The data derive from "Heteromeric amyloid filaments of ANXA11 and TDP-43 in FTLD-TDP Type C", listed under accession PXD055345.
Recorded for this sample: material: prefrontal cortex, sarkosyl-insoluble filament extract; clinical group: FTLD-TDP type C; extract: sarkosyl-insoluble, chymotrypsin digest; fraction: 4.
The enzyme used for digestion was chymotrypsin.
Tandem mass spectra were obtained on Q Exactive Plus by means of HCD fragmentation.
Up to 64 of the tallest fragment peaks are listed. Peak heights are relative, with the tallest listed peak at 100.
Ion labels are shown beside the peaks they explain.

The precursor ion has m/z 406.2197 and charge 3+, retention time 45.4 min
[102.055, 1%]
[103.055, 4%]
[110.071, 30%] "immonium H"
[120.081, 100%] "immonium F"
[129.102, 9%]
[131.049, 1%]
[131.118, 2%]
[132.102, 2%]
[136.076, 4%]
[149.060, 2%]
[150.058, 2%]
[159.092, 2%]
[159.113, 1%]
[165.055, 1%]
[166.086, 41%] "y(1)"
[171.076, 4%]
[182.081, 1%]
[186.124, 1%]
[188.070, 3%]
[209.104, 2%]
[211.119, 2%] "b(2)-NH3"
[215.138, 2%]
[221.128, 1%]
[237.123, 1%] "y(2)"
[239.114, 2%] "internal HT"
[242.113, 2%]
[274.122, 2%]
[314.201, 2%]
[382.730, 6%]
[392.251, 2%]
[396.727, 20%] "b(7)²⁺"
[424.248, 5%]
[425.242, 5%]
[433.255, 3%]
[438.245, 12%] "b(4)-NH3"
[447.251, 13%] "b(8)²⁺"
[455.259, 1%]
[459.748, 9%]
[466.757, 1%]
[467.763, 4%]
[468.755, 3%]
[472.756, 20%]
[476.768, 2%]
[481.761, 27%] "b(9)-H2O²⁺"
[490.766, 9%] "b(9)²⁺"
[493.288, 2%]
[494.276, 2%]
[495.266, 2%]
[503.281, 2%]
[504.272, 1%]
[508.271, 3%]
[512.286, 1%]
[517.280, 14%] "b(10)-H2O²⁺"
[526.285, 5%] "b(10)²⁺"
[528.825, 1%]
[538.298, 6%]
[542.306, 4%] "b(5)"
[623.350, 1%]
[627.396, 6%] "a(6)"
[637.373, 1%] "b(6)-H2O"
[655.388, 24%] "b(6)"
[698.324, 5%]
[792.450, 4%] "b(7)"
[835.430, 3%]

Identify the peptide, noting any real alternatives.
ARINSLHTSAF, confident, 99%

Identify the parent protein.
DmX-like protein 2 (DMXL2, Q8TDJ6), residues 746 to 756.